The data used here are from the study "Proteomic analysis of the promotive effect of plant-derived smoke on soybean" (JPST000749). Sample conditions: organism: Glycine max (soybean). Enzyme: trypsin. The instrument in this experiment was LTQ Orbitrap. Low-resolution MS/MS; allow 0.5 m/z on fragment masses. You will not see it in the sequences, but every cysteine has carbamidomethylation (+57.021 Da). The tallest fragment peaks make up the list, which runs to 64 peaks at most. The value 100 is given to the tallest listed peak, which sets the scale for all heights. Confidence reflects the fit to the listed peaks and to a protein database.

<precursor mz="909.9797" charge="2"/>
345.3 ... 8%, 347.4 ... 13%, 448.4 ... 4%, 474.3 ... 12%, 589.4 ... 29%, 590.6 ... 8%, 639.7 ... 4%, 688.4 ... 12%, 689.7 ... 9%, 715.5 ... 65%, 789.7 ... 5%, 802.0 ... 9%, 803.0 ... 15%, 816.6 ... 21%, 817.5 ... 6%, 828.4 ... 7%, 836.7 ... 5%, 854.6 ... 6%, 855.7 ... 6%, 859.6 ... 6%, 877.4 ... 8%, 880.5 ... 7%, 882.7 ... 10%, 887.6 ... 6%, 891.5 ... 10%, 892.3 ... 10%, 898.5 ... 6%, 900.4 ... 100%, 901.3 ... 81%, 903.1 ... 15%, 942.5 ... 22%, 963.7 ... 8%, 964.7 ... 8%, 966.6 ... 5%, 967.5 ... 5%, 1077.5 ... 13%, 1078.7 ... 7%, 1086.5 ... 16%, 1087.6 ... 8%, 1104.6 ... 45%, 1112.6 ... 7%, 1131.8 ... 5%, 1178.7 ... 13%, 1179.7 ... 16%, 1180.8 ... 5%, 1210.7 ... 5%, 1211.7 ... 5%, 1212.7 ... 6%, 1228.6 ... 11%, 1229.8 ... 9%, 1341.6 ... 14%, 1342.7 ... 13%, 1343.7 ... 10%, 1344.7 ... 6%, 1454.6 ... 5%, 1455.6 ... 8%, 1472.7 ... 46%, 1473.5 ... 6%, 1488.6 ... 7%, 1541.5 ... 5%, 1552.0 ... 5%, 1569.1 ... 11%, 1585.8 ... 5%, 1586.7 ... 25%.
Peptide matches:
#1 TILSTETMNIPDGVSIK (probable, 90%)
Calculated mass: 1817.9445 Da; Backbone bonds with an ion: 5 of 16; Observed mass: 1817.945 Da; Order not fixed by the main ion series: T1-I2, L3-M8, P11-V14, S15-K17
Ions assigned:
y7	715.5
b14	1472.7
b10	1104.6
y9	942.5
b10-H2O	1086.5
y15(2+)	803.0
y3	347.4
b8	877.4
y8	828.4
b14-H2O	1454.6